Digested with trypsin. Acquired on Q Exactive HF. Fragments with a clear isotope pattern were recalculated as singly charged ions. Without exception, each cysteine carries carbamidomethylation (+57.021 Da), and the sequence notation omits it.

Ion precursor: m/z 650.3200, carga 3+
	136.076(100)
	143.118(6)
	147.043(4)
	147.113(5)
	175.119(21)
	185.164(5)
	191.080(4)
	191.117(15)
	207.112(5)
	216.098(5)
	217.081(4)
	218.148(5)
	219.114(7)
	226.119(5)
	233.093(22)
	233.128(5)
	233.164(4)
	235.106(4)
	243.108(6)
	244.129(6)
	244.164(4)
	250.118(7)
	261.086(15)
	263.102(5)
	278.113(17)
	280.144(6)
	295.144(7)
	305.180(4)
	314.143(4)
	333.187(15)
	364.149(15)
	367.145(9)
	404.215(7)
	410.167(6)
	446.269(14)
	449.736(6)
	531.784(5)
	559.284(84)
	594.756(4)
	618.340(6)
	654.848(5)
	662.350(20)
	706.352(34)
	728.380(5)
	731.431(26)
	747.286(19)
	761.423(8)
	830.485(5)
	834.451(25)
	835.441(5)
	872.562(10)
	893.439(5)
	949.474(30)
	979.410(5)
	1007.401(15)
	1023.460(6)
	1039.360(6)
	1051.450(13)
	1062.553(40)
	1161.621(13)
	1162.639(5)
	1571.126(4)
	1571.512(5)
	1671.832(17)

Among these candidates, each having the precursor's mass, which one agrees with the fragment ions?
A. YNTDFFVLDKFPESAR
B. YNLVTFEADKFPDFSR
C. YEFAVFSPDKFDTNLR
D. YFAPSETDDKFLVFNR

Final answer: A, YNTDFFVLDKFPESAR. Series b and y, matched ions: 15 for A, 4 for B, 2 for C and 2 for D.

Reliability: near certain, 99%
Annotation:
y1	175.119
y3	333.187
y5	559.284
y5(2+)	280.144
y6	706.352
y7	834.451
y8	949.474
y9	1062.553
y9(2+)	531.784
y10	1161.621
y11(2+)	654.848
y12(2+)	728.380
y14	1671.832
y15(2+)	893.439
b2	278.113
b2-NH3	261.086
a2	250.118
int NT	216.098
int TD	217.081
int DF-CO	235.106
int DK	244.129
int DF	263.102
int FF	295.144
int TDF	364.149
imm(Y)	136.076